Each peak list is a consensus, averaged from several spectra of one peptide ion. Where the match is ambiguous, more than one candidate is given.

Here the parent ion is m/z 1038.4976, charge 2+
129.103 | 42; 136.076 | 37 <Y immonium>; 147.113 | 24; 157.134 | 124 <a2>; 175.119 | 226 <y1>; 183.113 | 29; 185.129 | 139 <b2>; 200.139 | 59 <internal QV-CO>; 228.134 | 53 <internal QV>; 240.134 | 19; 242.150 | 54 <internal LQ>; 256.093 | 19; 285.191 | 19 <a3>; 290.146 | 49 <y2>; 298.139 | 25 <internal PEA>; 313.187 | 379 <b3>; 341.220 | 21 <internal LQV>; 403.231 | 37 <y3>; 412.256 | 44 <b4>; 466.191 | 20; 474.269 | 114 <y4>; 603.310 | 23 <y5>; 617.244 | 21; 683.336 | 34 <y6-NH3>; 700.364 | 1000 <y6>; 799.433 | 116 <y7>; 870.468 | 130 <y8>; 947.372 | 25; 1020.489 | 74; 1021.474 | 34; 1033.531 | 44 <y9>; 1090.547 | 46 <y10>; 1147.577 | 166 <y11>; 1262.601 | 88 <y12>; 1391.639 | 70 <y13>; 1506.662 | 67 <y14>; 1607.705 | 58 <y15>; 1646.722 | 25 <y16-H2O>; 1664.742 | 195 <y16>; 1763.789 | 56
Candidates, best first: {"ALQVGTDEDGGYAVPEALDR": "99%"}
Mods: none
Monoisotopic mass: 2074.9807 Da
Matched intensity: 90%
Cleavages seen: 18 of 19

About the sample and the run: This sample is of Escherichia coli origin. Fragmentation technique: HCD.